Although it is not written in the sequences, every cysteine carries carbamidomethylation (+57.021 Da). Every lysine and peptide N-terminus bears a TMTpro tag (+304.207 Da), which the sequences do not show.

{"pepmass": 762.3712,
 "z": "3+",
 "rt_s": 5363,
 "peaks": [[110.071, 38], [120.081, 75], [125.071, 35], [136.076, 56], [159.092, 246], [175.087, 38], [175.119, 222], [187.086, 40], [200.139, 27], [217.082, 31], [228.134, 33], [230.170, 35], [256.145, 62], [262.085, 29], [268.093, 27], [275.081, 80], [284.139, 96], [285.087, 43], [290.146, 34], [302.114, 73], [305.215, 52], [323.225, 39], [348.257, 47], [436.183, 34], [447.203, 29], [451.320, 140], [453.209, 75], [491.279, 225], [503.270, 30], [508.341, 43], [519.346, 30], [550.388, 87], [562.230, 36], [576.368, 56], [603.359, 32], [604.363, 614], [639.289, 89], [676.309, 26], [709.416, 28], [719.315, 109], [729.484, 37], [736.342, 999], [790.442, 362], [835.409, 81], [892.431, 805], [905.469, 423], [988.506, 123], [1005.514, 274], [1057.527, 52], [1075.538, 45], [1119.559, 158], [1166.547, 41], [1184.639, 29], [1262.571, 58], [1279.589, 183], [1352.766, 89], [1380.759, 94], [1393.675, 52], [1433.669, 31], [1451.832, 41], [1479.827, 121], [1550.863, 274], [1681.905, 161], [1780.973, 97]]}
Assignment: GELWDTCNIGVPWYDR
Chance of being right: 0.99
PTMs: only the fixed ones; Formula: C97[13C]7H150N24[15N]2O30S; Matched intensity: 76%; Precursor neutral mass: 2284.092 Da
Matched peaks:
136.076  immonium Y
159.092  immonium W
175.119  y1
200.139  internal NI-CO
217.082  internal DT
228.134  internal NI
256.145  internal PW-CO
262.085  internal TC
275.081  internal CN
284.139  internal PW
290.146  y2
302.114  internal WD
305.215  tag ion
436.183  y3-NH3
447.203  internal PWY
453.209  y3
491.279  b2
562.230  internal PWYD
576.368  a3
604.363  b3
639.289  y4
719.315  y5-NH3
736.342  y5
790.442  b4
835.409  y6
892.431  y7
905.469  b5
988.506  b6-H2O
1005.514  y8
1119.559  y9
1166.547  b7
1262.571  b8-H2O
1279.589  y10
1393.675  b9
1433.669  b10-NH3

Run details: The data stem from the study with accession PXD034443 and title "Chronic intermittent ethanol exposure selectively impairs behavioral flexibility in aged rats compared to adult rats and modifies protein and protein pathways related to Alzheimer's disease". Sample organism: Rattus norvegicus. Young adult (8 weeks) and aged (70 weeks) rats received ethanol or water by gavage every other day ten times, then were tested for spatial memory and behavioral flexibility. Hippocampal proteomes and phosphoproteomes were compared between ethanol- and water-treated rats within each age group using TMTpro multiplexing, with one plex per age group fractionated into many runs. Conditions of this sample: material: hippocampus; time: aged (70 weeks old at start); tmt mix: ethanol gavage and water gavage rats; fraction: 2. Digest: trypsin. What were the spectra measured on? Q Exactive HF.